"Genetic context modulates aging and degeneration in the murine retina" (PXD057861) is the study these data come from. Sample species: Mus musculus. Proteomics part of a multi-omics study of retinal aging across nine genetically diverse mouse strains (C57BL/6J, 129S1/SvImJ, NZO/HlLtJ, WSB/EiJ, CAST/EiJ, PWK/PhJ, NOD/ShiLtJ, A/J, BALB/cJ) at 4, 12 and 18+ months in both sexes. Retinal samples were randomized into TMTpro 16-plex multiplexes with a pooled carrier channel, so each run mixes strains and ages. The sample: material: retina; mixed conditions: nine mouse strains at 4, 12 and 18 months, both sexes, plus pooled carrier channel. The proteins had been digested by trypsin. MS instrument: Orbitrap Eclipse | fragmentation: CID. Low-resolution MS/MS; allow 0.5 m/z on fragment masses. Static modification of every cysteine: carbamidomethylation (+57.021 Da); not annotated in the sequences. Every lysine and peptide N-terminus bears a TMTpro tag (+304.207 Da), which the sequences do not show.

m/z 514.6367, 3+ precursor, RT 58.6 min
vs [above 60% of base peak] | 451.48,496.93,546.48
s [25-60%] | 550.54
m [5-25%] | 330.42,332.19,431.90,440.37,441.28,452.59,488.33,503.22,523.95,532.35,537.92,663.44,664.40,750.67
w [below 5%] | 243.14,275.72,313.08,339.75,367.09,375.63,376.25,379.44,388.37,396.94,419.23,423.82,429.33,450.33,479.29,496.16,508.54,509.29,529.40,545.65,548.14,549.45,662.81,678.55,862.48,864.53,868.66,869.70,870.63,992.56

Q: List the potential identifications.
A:
* NMISNQVK (99%)

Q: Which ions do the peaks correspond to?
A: y4++ (396.94); b5-H2O++ (423.82); y5++ (440.37); y1 (451.48); y1 isotope (452.59); y6++ or b6++ (496.93); b7++ (546.48); y2 (550.54); b3 (663.44); b3 isotope (664.40); b4 (750.67); b5 (864.53)

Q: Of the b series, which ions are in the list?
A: b3, b4, b5 and b7.

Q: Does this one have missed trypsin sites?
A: Count: 0.

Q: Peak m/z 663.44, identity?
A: The identity of the m/z 663.44 peak is b3: the first 3 residues (NMI), charge 1+.